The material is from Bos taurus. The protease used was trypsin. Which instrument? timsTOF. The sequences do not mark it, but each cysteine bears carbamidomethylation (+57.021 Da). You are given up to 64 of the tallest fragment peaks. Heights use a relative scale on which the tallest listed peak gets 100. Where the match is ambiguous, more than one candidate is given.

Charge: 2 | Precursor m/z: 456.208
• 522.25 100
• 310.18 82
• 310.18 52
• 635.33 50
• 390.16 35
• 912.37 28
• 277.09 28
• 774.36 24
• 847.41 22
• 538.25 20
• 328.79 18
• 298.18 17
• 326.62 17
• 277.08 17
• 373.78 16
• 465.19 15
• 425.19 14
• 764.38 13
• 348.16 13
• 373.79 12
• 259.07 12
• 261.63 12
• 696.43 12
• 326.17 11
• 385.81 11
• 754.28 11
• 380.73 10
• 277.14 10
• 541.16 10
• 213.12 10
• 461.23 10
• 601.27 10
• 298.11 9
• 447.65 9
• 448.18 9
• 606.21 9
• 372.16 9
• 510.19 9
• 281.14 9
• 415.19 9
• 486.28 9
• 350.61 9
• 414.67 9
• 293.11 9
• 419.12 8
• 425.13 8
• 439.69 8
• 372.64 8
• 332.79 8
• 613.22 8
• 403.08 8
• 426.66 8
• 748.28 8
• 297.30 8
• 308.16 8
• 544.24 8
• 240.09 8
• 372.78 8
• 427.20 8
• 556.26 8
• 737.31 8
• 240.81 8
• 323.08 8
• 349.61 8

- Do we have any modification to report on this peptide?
  Yes. On the peptide: oxidation on M1.

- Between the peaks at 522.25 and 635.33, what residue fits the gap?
  The step is 113.08; leucine or isoleucine (L/I) has residue mass 113.08 and matches it.

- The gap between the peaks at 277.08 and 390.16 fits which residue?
  The spacing comes out at 113.08. That corresponds to leucine or isoleucine (L/I), residue mass 113.08.

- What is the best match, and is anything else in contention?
  M(ox)ELPDYK
Reliability: 95%

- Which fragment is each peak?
  310.18,y2
522.25,y4
261.63,y4²⁺
635.33,y5
764.38,y6
277.08,b2
390.16,b3
259.07,b2-H2O
326.17,b3-CH4SO
372.16,b3-H2O